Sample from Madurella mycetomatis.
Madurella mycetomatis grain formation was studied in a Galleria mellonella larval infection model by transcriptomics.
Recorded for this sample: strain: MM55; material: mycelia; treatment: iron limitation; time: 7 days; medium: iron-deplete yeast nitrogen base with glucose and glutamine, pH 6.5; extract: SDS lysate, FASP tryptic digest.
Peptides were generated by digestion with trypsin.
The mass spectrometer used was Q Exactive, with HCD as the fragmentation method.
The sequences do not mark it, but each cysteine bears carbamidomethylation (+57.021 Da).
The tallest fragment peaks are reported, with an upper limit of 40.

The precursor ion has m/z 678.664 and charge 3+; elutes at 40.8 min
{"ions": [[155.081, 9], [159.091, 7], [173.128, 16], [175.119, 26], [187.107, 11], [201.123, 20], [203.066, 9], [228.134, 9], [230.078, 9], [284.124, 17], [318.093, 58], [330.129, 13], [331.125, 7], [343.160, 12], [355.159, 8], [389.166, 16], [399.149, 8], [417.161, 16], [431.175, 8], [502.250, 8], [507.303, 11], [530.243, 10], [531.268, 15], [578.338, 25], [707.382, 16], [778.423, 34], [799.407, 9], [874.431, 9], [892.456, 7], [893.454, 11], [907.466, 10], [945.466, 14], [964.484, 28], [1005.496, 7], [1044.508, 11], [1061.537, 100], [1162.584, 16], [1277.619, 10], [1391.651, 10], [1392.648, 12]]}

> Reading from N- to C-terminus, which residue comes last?
Arginine, R.

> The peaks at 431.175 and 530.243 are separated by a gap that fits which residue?
Delta = 99.068; match: valine (V) (residue mass 99.068).

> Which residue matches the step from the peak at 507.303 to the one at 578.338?
The distance between the peaks is 71.035, which fits the residue mass of alanine (A), 71.037.

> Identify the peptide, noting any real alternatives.
ISDDVLNDTPGEAEAGFKR
Confidence: firm

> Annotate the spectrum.
155.081 (PG internal), 173.128 (a2), 175.119 (y1), 201.123 (b2), 203.066 (SD internal), 228.134 (LN internal), 230.078 (ND internal), 284.124 (PGE internal), 318.093 (SDD internal), 330.129 (DDV internal), 331.125 (NDT internal), 343.160 (LND internal), 355.159 (PGEA internal), 417.161 (SDDV internal), 431.175 (b4), 502.250 (a5), 507.303 (y4), 530.243 (b5), 531.268 (y10++), 578.338 (y5), 707.382 (y6), 778.423 (y7), 907.466 (y8), 964.484 (y9), 1044.508 (y10-NH3), 1061.537 (y10), 1162.584 (y11), 1277.619 (y12), 1391.651 (y13), 1392.648 (y13 isotope)

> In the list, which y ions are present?
y1, y4, y5, y6, y7, y8, y9, y10, y11, y12 and y13.